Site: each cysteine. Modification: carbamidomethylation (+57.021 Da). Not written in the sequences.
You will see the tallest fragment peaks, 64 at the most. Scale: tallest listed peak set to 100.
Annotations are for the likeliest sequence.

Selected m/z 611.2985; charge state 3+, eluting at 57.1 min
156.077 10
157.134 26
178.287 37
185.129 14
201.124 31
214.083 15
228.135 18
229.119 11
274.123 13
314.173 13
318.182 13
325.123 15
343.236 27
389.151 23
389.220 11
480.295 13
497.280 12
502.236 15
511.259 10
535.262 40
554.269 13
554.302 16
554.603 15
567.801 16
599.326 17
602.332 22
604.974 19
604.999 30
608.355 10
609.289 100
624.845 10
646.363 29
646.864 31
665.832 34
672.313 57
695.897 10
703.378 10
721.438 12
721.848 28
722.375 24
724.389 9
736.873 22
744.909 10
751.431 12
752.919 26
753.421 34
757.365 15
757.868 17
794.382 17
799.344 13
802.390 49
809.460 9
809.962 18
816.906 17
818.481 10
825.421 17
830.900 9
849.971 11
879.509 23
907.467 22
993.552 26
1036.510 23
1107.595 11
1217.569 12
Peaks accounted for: y1 +H (156.077), y13 (1217.569), y13²⁺ (609.289), y14²⁺ +I (665.832), y15²⁺ +L (722.375), y16²⁺ +C (802.390), y16³⁺ (535.262), b2 +DI (229.119), b3 +C (389.151), b4 +L (502.236), b16-H2O²⁺ (794.382), a2 (201.124)
Plausible peptides:
  DICLIPASAHGTNPASAH: 85%
  something else: 15%
Mods: only the fixed ones
Chemical formula: C77H122N24O26S
Calculated monoisotopic mass: 1830.8683 Da
Precursor error: +2.9 ppm
Intensity explained: 28%
Bond coverage: 5 of 17
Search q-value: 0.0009
Protein match: Glycine dehydrogenase (decarboxylating) (gcvP, Q8XD33)
Protein positions: 596-613
Organism: Escherichia coli
Measured neutral mass: 1830.874 Da
Peptide ends: one end was not made by the enzyme
Stretches of unproven order: D1-I2, P6-A17

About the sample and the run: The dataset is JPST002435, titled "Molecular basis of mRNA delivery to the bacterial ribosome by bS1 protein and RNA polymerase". organism=Escherichia coli. The sample: fraction: peptide SEC fraction 10. Digestion was done with trypsin. Instrument used: Orbitrap Fusion Lumos. Fragmentation used: HCD.